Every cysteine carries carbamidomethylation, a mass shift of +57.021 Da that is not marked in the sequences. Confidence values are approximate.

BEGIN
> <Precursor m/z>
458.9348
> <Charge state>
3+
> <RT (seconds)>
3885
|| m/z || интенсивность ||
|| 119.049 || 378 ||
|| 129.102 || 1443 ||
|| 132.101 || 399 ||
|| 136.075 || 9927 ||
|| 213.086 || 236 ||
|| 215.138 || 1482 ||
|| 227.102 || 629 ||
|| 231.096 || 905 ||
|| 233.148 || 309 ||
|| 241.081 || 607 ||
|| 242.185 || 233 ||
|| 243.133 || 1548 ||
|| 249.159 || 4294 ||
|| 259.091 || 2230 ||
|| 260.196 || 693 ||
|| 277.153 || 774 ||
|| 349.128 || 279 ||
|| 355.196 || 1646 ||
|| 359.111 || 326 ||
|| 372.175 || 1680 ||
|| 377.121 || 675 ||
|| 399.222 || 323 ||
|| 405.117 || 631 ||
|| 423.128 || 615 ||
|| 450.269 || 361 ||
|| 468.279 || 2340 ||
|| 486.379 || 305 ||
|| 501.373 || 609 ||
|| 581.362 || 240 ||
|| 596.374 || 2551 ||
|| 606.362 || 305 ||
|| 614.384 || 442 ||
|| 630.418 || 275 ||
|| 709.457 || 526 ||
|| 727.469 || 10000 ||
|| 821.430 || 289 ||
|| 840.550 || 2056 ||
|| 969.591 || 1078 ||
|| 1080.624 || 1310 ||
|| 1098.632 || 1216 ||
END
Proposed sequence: YLEELPEKLKL
Confidence in the match: almost certain, 99%
Runners-up: nothing close
Molecular formula: C65H107N13O19 | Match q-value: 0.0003 | Residues whose order the peaks leave open: K8-L9
Labelled peaks:
132.10: y1
136.08: imm(Y)
215.14: int. LE-CO
227.10: int. PE
231.10: int. EE-CO
241.08: int. EE-H2O
242.19: y2-H2O
243.13: int. LE
249.16: a2
259.09: int. EE
260.20: y2
277.15: b2
355.20: int. PEK
372.18: int. LEE
468.28: int. LPEK
501.37: y4
596.37: int. PEKLK
606.36: y10^2+
630.42: y5
709.46: y6-H2O
727.47: y6
840.55: y7
969.59: y8
1080.62: y9-H2O
1098.63: y9

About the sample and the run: The peptides were analyzed without enzymatic digestion. What were the spectra measured on? Orbitrap Fusion Lumos.